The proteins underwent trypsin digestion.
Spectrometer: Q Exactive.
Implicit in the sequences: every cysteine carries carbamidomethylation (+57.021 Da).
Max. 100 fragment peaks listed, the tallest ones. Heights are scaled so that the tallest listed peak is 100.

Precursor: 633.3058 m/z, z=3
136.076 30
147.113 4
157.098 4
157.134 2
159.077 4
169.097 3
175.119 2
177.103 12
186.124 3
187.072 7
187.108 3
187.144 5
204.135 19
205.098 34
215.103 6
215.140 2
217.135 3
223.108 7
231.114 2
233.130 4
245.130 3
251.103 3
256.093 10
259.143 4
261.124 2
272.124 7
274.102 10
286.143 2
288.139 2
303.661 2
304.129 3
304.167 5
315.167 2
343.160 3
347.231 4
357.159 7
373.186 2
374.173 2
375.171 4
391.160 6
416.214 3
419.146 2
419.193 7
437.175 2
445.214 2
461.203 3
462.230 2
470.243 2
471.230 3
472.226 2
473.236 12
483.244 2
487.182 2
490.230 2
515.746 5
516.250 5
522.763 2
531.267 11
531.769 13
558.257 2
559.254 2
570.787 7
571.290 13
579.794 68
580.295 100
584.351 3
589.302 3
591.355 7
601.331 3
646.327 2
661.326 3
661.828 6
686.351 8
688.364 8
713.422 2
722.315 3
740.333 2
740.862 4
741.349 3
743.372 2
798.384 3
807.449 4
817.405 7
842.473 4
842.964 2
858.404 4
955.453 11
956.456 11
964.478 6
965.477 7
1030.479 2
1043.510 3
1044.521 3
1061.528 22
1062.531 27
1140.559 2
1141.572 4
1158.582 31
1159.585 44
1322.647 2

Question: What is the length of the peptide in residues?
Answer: 18 amino acid residues.

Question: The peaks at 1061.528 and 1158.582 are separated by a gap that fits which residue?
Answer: Gap of 97.054 observed, consistent with residue mass 97.053 for proline (P).

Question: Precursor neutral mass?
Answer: Using (m/z − 1.00728) × 3, the mass is 1896.896 Da.

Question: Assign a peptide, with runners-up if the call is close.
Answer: FGVDASYPPFESKGPDGK - 99%

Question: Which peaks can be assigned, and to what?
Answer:
mz,ion
147.113,y1
204.135,y2
416.214,y4
473.236,y5
601.331,y6
688.364,y7
817.405,y8
964.478,y9
1061.528,y10
531.267,y10^2
1158.582,y11
579.794,y11^2
661.326,y12^2
205.098,b2
304.167,b3
419.193,b4
490.230,b5
740.333,b7
186.124,y2-H2O
187.108,y2-NH3
1043.510,y10-H2O
570.787,y11-H2O^2
559.254,b6-H2O
722.315,b7-H2O
177.103,a2
157.098,int GV
159.077,int AS
187.072,int DA
215.103,int VD
217.135,int PF-CO
223.108,int SY-CO
233.130,int YP-CO
245.130,int PF
251.103,int SY
256.093,int DAS-H2O
261.124,int YP
272.124,int GVD
274.102,int DAS
286.143,int VDA
343.160,int GVDA
374.173,int PFE
461.203,int PFES
558.257,int PPFES
589.302,int PFESK
686.351,int PPFESK
136.076,imm. Y
531.769,y10^2 13C
965.477,y9 13C
1044.521,y10-H2O 13C
1062.531,y10 13C
1159.585,y11 13C

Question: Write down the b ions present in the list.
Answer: b2, b3, b4, b5 and b7.

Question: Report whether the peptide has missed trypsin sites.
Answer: 1 altogether: after K13.

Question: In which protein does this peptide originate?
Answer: ABC transporter substrate-binding protein (C5615_14690, A0A2S8ITP4, Burkholderia cepacia), residues 30 to 47; number of other genes with the same peptide: 10.